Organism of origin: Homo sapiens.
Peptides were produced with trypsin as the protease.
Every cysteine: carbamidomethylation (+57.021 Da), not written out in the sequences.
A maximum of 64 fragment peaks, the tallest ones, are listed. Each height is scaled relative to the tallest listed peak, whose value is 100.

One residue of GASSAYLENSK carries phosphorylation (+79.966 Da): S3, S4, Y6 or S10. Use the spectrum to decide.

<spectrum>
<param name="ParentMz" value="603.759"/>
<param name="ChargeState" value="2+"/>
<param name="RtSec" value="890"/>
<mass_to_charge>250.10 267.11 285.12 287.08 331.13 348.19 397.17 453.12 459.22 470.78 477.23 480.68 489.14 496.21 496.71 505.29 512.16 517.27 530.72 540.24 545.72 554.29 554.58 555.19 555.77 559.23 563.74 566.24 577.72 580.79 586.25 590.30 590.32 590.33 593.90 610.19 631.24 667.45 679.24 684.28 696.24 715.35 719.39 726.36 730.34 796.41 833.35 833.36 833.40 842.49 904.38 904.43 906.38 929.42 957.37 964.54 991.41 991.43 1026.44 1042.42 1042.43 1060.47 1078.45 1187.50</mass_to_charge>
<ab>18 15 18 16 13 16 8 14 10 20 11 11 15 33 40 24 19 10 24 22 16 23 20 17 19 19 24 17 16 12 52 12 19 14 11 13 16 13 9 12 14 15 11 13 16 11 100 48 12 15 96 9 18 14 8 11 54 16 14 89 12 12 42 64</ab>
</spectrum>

y6 at 833.35 and y7 at 904.38 will fit Y6 but will not fit S4. Y6, not S3, is consistent with y6 at 833.35, y7 at 904.38 and y8 at 991.41. Agreement with y3 at 348.19, y4 at 477.23 and y5 at 590.32 is found for Y6 but not for S10. The modification is on Y6: GASSAY[+79.9663]LENSK.

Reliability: firm, 99%
Identified fragments: y6 833.35 | y7 904.38 | y8 991.41 | y9 1078.45 | y8++ isotope 496.71 | y8++ 496.21 | y9-H2O++ 530.72 | y5 590.32 | b4-H2O 285.12 | y10-H2O++ 566.24 | y3 348.19 | internal ENS 331.13 | y4 477.23 | y4-H2O 459.22